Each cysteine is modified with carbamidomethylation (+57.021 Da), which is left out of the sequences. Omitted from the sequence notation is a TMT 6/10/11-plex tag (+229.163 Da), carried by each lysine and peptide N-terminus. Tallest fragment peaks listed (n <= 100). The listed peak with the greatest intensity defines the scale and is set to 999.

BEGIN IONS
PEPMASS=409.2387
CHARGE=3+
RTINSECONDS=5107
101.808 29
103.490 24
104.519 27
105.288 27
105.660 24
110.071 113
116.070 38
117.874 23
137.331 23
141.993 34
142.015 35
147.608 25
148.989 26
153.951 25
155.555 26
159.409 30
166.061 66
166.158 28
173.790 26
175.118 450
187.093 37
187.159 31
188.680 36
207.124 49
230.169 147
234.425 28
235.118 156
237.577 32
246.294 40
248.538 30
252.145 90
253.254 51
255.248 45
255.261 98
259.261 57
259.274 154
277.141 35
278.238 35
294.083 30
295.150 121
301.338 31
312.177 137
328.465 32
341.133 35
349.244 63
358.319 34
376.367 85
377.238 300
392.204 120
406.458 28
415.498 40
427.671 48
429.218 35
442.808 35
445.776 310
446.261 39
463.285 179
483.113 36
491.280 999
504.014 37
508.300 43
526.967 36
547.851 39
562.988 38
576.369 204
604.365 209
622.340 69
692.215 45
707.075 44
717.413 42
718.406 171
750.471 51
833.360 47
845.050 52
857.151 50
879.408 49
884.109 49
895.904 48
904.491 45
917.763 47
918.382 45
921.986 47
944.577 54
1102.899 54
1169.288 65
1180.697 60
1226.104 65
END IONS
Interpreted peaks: 110.07 = imm(H), 175.12 = y1, 207.12 = internal PH-28, 230.17 = whole tag, 235.12 = internal PH, 295.15 = y2-17, 312.18 = y2, 349.24 = a1, 377.24 = b1, 392.20 = y3-17, 463.29 = a2, 491.28 = b2, 508.30 = y4, 576.37 = a3, 604.37 = b3, 622.34 = y5, 718.41 = b4
Sequences that fit:
1. FNINVPHR (0.98)
Mods: only the fixed ones; Calculated mass: 1224.6930 Da; Precursor mass error: +1.0 ppm; Intensity explained: 52%; Backbone bonds with an ion: 6 of 7; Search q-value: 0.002; Protein's organism: Mytilus galloprovincialis; Observed mass: 1224.694 Da; Order not fixed by the main ion series: V5-P6

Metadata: The biological source of the sample is Mytilus galloprovincialis. enzyme=trypsin. Instrument: LTQ Orbitrap Elite.